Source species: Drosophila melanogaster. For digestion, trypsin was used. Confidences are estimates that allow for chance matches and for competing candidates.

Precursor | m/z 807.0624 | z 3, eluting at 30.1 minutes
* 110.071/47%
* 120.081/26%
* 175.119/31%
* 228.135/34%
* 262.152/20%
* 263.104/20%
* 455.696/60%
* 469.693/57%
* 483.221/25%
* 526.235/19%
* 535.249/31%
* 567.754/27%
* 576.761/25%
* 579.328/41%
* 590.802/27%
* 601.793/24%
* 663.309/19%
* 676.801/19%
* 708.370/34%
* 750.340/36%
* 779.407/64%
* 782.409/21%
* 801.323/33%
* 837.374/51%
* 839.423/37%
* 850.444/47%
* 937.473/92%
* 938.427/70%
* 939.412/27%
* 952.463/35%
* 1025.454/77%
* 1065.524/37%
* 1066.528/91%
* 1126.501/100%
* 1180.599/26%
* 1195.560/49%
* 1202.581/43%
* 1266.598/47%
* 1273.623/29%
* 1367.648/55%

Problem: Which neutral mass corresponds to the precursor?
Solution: 2418.165 Da [(m/z − 1.00728) × 3].

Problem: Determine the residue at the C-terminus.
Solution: It is arginine (R).

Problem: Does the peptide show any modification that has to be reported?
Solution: None to report.

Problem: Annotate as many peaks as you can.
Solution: [(175.119, "y1"), (262.152, "y2"), (535.249, "y5"), (663.309, "y6"), (750.340, "y7"), (837.374, "y8"), (938.427, "y9"), (1025.454, "y10"), (1126.501, "y11"), (782.409, "b7"), (839.423, "b8"), (1180.599, "b11"), (483.221, "int PQQE")]

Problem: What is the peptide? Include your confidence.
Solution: IPQQESVGLNNLTSTSSQGSESR
P(correct): 0.99
Another precursor seems to contribute: AGVLAHLEEERDFK, charge 2, m/z 807.42; its peaks: b3 228.135, y8 1065.524, y9 1202.581, y10 1273.623